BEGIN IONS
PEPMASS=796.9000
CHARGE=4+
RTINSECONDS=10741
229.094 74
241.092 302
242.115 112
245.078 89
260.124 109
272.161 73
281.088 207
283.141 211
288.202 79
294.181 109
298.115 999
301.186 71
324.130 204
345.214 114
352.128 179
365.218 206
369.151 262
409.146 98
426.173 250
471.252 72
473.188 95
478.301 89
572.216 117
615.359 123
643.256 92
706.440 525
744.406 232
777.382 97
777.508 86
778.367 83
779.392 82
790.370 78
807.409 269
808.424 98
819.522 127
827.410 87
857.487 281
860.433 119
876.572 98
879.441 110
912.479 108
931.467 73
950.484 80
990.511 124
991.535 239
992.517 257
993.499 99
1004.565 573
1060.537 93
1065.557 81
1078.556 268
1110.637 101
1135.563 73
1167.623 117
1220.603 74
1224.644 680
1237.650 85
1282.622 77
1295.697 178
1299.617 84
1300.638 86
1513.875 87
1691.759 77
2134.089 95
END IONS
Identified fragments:
- y2 +FK, 294.181
- y3 +A, 365.218
- y4 +L, 478.301
- y5 +H, 615.359
- y6 +E, 744.406
- y7 +L, 857.487
- y8 +F, 1004.565
- y9 +Y, 1167.623
- y10 +G, 1224.644
- y11 +A, 1295.697
- y21-H2O(2+), 1220.603
Peptide candidates:
- GVWIDVGSRFETEKNNGAGYFLEHLAFK (90%)
Modified residues: none
Cleavages seen: 10 of 27
Source protein: Cytochrome b-c1 complex subunit 1, mitochondrial (UQCRC1, P31930)
Position in protein: 72-99
Taxon: Homo sapiens
Neutral mass: 3183.571 Da

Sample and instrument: Organism of origin: Homo sapiens. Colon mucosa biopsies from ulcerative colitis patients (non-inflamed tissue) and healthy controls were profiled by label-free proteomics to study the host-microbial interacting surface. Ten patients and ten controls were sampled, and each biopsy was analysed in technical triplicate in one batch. Sample conditions: material: colon mucosa biopsy (sigmoid); clinical group: ulcerative colitis (non-inflamed tissue); method: nanoLC C18, Q Exactive Plus, positive DDA, label-free. Precursors were fragmented using HCD.